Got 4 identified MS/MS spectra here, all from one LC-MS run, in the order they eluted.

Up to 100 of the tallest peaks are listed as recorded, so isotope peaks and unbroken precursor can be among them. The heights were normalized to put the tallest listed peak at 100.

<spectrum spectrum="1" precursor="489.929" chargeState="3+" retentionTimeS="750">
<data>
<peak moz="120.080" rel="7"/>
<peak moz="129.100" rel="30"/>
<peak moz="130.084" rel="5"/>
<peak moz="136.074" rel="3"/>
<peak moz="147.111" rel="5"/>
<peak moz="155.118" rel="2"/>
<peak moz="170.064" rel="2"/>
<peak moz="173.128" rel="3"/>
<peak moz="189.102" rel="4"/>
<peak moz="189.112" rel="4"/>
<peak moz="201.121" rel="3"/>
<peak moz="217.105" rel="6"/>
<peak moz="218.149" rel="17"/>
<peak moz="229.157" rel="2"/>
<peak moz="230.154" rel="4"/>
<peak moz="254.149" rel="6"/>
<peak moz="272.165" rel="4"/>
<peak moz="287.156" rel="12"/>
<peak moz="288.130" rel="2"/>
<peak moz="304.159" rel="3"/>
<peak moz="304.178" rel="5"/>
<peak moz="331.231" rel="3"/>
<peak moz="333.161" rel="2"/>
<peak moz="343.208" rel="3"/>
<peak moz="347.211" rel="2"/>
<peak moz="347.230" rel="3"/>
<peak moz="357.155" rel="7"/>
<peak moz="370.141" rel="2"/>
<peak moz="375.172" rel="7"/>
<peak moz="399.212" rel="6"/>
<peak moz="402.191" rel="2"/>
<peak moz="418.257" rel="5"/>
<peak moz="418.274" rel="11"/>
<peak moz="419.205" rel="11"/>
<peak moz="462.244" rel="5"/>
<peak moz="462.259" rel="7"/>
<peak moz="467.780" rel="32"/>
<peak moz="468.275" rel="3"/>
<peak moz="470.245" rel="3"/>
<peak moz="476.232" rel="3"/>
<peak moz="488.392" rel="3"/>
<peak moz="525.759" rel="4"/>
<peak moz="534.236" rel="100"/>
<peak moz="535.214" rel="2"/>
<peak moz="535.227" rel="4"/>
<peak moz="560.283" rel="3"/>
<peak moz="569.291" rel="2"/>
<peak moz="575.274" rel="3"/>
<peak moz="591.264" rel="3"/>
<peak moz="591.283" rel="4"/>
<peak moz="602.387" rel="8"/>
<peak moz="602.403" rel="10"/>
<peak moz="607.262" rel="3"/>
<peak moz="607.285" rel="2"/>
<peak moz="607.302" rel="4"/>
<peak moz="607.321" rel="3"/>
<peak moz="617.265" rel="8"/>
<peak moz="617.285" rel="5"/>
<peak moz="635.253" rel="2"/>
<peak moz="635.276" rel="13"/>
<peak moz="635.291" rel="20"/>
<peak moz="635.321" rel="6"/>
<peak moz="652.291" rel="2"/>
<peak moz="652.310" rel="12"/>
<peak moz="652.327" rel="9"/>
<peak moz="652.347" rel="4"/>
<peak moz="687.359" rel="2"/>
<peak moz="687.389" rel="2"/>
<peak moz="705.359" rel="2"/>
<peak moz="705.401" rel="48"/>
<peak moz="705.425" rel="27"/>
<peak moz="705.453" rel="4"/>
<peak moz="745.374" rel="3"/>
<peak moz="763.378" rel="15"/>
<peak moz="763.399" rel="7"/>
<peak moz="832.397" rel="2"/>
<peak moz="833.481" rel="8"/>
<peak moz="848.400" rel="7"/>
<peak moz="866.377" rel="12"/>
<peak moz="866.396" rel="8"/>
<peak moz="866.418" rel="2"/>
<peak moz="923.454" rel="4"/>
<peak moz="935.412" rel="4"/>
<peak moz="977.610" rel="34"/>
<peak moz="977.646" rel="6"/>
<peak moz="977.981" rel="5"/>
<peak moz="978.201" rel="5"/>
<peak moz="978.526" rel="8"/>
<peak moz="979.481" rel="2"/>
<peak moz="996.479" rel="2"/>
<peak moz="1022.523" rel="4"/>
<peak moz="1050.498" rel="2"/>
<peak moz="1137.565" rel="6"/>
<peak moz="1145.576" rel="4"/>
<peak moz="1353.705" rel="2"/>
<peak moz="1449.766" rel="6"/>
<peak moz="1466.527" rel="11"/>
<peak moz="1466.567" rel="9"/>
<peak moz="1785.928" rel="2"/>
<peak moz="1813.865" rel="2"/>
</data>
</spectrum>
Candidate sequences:
#1 FRDDTKCLASIAK: confident, 99%
Formula: C63H106N18O20S | Calculated mass: 1466.7551 Da | Cleavages seen: 11 of 12 | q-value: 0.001
Peak labels: y1 = 147.111, y2 = 218.149, y3 = 331.231, y4 = 418.274, y6 = 602.387, y7 = 705.401, y8 = 833.481, y9++ = 467.780, b2 = 304.178, b3 = 419.205, b4 = 534.236, b5 = 635.276, b6 = 763.378, b7 = 866.377, b8 = 979.481, b9 = 1050.498, b9++ = 525.759, b10 = 1137.565, b10++ = 569.291, y1-H2O = 129.100, y1-NH3 = 130.084, y2-NH3 = 201.121, y7-H2O = 687.389, y12-NH3++ = 652.347, b2-NH3 = 287.156, b3-NH3 = 402.191, b5-H2O = 617.265, b6-H2O = 745.374, b7-H2O = 848.400, b10-H2O++ = 560.283, b11-NH3++ = 617.285, b12-H2O++ = 652.327, a5 = 607.285, a9 = 1022.523, int(CL) = 217.105, int(TK) = 230.154, int(LAS-H2O) = 254.149, int(LAS) = 272.165, int(TKC) = 333.161, int(CLAS) = 375.172, imm. F = 120.080, y9++ iso1 = 468.275

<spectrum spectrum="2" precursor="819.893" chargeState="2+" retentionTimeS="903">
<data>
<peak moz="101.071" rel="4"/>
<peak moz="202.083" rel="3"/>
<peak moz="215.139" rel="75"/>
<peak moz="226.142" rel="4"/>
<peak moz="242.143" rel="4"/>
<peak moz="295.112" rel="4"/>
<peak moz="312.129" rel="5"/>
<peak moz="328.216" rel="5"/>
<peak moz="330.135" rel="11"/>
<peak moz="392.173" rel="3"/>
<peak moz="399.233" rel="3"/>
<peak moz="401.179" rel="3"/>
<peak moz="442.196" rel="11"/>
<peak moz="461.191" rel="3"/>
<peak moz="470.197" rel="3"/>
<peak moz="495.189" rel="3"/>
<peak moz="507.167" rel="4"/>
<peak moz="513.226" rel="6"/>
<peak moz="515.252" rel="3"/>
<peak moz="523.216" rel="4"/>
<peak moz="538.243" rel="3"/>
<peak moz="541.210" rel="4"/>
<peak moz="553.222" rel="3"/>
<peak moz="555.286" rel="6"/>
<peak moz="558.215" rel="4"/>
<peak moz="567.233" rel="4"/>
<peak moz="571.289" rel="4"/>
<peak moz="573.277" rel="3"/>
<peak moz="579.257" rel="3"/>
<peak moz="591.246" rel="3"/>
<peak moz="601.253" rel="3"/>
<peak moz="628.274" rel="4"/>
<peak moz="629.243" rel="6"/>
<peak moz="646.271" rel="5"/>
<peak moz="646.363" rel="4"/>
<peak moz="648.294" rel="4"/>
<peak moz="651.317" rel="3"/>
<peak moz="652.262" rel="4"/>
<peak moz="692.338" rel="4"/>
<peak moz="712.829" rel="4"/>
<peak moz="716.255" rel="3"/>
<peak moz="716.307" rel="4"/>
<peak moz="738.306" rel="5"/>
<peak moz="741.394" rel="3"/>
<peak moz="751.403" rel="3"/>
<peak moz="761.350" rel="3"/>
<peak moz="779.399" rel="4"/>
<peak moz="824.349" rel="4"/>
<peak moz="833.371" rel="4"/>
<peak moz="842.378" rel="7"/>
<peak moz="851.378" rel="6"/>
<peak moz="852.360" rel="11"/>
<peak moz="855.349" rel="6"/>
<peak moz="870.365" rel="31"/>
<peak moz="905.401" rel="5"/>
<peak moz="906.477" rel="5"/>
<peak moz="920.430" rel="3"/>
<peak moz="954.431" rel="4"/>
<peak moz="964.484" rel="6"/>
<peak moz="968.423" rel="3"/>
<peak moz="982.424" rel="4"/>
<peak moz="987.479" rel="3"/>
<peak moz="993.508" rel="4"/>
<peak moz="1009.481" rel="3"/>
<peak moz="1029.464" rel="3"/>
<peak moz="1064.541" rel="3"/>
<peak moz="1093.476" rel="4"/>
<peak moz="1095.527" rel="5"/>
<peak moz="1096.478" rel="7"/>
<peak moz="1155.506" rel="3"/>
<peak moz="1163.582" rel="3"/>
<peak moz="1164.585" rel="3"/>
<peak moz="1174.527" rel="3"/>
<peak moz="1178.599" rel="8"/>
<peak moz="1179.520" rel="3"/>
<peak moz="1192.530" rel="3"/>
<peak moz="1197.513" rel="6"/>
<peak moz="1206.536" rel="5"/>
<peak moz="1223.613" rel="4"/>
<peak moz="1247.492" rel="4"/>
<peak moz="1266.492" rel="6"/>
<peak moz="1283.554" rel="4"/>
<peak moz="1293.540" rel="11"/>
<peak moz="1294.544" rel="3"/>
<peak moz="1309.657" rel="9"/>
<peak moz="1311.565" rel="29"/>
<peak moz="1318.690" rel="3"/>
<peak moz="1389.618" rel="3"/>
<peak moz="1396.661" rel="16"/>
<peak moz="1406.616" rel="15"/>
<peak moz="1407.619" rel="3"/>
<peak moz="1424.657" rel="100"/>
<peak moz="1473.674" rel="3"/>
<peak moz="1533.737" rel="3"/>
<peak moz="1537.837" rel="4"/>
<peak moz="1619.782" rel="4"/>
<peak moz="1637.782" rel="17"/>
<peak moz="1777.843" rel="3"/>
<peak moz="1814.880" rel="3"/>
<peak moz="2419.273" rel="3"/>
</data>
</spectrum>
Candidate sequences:
#1 NSQMNASHPETNLPV: confident, 99%
Formula: C67H107N21O25S | Calculated mass: 1637.7468 Da | Cleavages seen: 12 of 14 | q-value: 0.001
Peak labels: y2 = 215.139, y3 = 328.216, y8 = 906.477, y9 = 993.508, y10 = 1064.541, y11 = 1178.599, y12 = 1309.657, b2 = 202.083, b3 = 330.135, b4 = 461.191, b6 = 646.271, b8 = 870.365, b10 = 1096.478, b11 = 1197.513, b12 = 1311.565, b13 = 1424.657, b13++ = 712.829, b14++ = 761.350, y7-H2O = 751.403, b3-H2O = 312.129, b5-NH3 = 558.215, b6-H2O = 628.274, b6-NH3 = 629.243, b7-NH3 = 716.255, b8-H2O = 852.360, b11-H2O = 1179.520, b12-H2O = 1293.540, b13-H2O = 1406.616, a8 = 842.378, a12 = 1283.554, a13 = 1396.661, int(PETN) = 442.196, int(PETNL) = 555.286, imm. Q = 101.071, b12-H2O iso1 = 1294.544, b13-H2O iso1 = 1407.619

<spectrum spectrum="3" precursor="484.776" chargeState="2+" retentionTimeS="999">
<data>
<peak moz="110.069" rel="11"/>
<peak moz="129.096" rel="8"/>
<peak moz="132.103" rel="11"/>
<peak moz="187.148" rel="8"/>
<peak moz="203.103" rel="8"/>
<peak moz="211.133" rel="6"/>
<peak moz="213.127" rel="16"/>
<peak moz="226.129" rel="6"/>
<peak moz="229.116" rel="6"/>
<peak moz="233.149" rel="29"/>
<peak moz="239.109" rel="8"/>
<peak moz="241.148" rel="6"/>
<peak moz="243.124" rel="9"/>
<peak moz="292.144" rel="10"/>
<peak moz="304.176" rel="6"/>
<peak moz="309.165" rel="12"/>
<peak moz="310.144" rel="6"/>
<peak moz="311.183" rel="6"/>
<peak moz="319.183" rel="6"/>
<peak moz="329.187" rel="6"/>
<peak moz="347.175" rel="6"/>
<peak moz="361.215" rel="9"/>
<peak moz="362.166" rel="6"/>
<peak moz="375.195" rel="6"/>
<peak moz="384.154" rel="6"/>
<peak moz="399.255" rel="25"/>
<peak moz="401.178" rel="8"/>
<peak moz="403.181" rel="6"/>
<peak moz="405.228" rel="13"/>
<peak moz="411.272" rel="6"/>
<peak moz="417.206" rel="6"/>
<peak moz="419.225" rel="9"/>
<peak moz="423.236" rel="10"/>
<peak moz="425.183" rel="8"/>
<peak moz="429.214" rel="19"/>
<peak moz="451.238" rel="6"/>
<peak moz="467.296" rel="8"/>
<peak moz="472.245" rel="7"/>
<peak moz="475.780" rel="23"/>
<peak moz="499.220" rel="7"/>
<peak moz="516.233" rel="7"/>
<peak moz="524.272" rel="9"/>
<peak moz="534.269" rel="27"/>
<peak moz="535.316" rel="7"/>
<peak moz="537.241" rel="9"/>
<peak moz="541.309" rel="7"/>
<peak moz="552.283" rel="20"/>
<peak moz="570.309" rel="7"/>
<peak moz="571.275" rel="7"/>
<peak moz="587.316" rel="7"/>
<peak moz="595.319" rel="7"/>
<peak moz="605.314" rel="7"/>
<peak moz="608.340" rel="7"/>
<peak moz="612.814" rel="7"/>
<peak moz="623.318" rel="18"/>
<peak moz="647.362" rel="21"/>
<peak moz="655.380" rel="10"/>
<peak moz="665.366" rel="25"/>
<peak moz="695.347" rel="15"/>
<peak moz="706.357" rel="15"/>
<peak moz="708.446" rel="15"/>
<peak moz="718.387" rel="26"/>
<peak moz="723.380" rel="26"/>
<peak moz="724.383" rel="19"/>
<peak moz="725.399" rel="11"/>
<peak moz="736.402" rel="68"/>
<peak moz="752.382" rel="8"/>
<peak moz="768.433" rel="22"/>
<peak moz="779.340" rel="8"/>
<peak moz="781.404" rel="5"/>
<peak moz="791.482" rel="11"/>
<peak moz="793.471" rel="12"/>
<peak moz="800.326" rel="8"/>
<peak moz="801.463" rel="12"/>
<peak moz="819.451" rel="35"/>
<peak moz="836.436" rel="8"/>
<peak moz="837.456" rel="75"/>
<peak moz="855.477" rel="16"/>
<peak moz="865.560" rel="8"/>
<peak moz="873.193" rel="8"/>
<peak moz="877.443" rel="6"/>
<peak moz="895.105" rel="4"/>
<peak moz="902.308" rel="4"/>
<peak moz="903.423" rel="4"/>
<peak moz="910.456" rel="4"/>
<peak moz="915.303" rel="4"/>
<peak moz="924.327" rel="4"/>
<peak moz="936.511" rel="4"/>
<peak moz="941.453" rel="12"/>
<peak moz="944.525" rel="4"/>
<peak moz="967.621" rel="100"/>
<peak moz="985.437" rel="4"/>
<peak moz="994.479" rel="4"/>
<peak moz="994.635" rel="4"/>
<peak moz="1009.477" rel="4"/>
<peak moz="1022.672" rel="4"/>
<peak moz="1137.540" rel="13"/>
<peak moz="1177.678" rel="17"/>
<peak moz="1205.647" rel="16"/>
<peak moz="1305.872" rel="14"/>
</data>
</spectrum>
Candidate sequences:
#1 LEAHTIATL: confident, 99%
Formula: C43H73N11O14 | Calculated mass: 967.5338 Da | Cleavages seen: 7 of 8 | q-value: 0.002
Peak labels: y1 = 132.103, y2 = 233.149, y6 = 655.380, y8 = 855.477, b4 = 451.238, b5 = 552.283, b6 = 665.366, b7 = 736.402, b8 = 837.456, b8++ = 419.225, y4-H2O = 399.255, y6-H2O++ = 319.183, b5-H2O = 534.269, b6-H2O = 647.362, b7-H2O = 718.387, b8-H2O = 819.451, a4 = 423.236, parent-H2O++ = 475.780, imm. H = 110.069

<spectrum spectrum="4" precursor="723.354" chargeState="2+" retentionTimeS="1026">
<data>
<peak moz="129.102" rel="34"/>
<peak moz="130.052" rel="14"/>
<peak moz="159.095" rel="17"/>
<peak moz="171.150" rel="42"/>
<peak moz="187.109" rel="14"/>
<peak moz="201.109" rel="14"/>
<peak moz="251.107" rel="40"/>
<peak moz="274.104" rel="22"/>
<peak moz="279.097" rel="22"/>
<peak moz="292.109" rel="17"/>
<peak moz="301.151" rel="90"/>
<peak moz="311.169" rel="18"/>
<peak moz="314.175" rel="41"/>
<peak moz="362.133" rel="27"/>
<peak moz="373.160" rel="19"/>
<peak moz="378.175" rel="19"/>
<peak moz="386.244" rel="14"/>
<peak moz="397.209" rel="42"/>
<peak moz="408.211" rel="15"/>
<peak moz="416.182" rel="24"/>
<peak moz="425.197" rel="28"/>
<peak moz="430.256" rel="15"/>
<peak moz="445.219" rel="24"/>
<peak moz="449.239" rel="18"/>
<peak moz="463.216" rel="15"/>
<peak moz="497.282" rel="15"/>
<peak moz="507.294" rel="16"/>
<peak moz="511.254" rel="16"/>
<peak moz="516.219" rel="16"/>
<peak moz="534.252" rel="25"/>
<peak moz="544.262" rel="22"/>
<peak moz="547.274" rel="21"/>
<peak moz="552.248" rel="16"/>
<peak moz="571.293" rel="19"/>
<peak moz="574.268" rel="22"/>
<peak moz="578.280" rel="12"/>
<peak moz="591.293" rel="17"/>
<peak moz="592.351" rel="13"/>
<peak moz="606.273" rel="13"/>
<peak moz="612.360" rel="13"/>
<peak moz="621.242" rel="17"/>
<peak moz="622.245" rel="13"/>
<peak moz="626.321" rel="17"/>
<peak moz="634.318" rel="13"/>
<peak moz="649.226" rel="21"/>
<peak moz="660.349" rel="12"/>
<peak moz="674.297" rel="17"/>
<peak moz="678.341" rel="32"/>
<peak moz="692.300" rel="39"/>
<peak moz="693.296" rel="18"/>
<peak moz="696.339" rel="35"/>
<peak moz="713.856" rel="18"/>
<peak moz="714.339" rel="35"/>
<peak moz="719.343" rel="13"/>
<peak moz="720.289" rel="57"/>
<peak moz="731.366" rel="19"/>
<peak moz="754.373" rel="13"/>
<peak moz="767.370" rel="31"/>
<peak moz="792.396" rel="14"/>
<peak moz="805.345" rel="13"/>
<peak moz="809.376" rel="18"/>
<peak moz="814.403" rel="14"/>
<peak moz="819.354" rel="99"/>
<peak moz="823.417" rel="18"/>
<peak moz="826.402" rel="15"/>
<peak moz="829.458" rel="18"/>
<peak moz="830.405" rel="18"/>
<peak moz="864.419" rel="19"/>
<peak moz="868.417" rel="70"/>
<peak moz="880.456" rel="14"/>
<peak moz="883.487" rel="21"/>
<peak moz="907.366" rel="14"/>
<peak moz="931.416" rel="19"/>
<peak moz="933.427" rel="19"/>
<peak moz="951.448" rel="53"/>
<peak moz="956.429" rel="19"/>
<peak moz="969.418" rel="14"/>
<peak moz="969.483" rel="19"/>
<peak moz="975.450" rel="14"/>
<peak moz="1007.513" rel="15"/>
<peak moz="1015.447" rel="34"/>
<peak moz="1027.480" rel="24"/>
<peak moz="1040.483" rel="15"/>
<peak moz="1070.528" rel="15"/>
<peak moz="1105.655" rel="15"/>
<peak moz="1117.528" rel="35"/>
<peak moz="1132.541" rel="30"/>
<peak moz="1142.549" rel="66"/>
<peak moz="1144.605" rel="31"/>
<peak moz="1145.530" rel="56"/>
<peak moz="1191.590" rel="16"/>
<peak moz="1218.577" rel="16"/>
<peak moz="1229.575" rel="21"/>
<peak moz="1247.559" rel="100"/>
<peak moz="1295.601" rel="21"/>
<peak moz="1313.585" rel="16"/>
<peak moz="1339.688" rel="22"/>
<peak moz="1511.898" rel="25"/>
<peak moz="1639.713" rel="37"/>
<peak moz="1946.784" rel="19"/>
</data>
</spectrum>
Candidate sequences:
#1 VVDYTTAKEFADS: confident, 99%
Formula: C64H96N14O24 | Calculated mass: 1444.6722 Da | Cleavages seen: 8 of 12 | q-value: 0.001
Peak labels: y3 = 292.109, y6 = 696.339, y7 = 767.370, y8 = 868.417, y9 = 969.483, y10 = 1132.541, y11 = 1247.559, b3 = 314.175, b5 = 578.280, b9 = 1007.513, y3-H2O = 274.104, y6-H2O = 678.341, y9-H2O = 951.448, y11-H2O = 1229.575, a2 = 171.150, parent-H2O++ = 714.339, int(VDY) = 378.175

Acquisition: Sample organism: Homo sapiens. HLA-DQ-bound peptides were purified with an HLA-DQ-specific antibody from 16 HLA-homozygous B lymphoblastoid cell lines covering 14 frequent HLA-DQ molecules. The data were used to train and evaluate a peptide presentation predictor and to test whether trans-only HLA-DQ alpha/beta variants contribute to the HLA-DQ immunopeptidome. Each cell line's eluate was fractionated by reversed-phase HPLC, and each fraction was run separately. Sample details: run type: fraction series; strain: IHW09075; material: HLA-homozygous B lymphoblastoid cells; medium: RPMI with 15% fetal bovine serum and sodium pyruvate; extract: HLA-DQ-bound peptides (SPVL3 antibody affinity eluate); fraction: RP-HPLC fraction 19. Which protease was used? None; the peptides were measured undigested. MS used: TripleTOF 5600.